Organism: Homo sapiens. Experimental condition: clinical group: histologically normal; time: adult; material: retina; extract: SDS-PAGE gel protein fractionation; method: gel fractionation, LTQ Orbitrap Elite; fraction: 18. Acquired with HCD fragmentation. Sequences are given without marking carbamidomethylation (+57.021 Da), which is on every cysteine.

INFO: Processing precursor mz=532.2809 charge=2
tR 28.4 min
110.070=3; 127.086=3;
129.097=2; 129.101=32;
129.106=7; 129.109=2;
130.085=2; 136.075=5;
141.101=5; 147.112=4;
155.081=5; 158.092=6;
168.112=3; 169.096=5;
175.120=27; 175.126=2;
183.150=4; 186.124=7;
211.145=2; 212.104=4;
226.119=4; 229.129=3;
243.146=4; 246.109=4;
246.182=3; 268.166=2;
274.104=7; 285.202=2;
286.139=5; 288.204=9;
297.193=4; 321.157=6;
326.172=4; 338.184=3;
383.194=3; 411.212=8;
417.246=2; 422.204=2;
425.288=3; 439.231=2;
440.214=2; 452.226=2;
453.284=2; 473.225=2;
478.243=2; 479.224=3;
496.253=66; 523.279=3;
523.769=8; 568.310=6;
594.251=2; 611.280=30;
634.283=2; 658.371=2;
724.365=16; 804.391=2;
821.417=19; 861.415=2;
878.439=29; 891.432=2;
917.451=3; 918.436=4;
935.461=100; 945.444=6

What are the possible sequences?
KGGPLDGTYR, 99%

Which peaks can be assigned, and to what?
mz,ion
127.086,int(GP-CO)
136.075,imm. Y
155.081,int(GP)
158.092,y1-NH3
168.112,b2-H2O
169.096,b2-NH3
175.120,y1
183.150,int(PL-CO)
186.124,b2
211.145,int(PL)
212.104,int(GGP)
226.119,b3-NH3
243.146,b3
268.166,int(GPL)
274.104,int(DGT)
286.139,int(LDG)
321.157,y2-NH3
326.172,int(PLD)
338.184,y2
383.194,int(GPLD)
411.212,y7^2
422.204,y3-NH3
425.288,a5
439.231,y3
453.284,b5
478.243,y4-H2O
479.224,y4-NH3
496.253,y4
523.279,precursor-H2O^2
523.769,precursor-NH3^2
568.310,b6
594.251,y5-NH3
611.280,y5
724.365,y6
804.391,y7-NH3
821.417,y7
861.415,y8-NH3
878.439,y8
917.451,y9-H2O
918.436,y9-NH3
935.461,y9